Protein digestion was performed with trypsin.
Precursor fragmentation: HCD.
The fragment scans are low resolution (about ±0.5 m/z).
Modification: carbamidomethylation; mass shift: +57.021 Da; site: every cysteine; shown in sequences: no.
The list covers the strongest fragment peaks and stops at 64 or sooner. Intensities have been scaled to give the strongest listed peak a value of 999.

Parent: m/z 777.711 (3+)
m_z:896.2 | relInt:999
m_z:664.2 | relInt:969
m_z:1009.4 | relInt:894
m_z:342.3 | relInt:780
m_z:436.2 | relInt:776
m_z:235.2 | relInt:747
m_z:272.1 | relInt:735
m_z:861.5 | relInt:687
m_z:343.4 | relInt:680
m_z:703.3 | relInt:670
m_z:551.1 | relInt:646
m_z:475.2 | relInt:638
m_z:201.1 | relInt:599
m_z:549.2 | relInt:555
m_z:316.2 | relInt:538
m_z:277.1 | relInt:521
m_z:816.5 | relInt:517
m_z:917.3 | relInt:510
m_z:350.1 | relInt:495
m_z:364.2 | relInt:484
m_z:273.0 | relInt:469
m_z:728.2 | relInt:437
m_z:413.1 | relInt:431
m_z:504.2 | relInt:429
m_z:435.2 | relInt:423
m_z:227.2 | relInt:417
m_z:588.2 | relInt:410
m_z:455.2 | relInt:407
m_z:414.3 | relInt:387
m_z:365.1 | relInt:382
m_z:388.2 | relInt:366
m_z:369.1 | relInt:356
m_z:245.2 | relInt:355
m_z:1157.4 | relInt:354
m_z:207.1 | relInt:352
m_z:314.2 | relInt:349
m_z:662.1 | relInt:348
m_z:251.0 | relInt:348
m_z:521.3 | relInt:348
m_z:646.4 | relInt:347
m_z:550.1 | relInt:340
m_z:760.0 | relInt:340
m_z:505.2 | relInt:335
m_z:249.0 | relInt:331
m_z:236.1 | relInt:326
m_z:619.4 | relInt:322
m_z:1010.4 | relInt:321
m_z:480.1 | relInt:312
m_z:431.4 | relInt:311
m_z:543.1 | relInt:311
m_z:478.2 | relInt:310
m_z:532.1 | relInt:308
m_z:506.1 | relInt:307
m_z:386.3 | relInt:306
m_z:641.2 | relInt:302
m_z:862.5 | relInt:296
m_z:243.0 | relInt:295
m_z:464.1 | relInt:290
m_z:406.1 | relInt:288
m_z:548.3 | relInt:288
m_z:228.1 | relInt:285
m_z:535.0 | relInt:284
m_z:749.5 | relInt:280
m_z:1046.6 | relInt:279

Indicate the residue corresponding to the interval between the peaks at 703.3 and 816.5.
gap=113.2; residue=leucine or isoleucine (L/I); residue mass=113.1

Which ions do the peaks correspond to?
* 388.2 = y3 +QIK
* 475.2 = y4 +S
* 703.3 = y6 +DL
* 816.5 = y7 +L
* 917.3 = y8 +T
* 1046.6 = y9 +E
* 662.1 = y11^2+ +FE
* 455.2 = b4
* 641.2 = b6 +AD
* 728.2 = b7 +S
* 413.1 = b8^2+ +P
* 896.2 = b9 +A
* 1009.4 = b10 +I
* 243.0 = y2-NH3
* 749.5 = b14-H2O^2+
* 588.2 = y5 or y10^2+
* 1010.4 = b10 13C

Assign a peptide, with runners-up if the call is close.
{"ADMHADSPAIFEETLDLSQIK": 0.99}